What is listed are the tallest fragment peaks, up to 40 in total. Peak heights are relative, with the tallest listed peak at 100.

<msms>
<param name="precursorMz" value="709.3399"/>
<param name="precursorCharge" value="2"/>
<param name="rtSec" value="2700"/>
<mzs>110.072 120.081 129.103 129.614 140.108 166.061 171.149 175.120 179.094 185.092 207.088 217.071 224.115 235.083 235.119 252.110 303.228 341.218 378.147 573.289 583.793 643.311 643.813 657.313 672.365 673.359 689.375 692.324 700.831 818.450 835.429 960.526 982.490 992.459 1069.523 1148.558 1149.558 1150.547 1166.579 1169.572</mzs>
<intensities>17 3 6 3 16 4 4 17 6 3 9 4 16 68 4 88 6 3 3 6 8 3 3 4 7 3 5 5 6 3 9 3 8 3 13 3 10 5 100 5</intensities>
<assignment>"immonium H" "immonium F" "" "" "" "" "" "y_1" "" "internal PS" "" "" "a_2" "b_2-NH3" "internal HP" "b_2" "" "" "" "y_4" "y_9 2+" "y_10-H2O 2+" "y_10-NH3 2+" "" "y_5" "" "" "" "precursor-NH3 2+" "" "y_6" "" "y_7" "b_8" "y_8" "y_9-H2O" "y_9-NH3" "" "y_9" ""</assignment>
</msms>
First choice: NHPSFYVFNHR
Chance of being right: 99%
Lower-ranked matches: none found
Modifications: none | Formula: C66H88N20O16 | Theoretical neutral mass: 1416.6687 Da | Precursor mass error: -2.4 ppm | Explained intensity: 80% | Bonds covered: 8 of 10 | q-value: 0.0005 | Source protein: ER membrane protein complex subunit 5 (MMGT1, Q8N4V1) | Residues whose order the peaks leave open: N1-H2, N9-H10

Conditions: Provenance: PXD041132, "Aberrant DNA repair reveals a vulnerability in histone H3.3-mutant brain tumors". This sample is of Homo sapiens origin. Sample conditions: strain: U2OS; material: cells (histone gel bands from total extract). The proteins underwent trypsin digestion. Instrument = Q Exactive HF; fragmentation = HCD.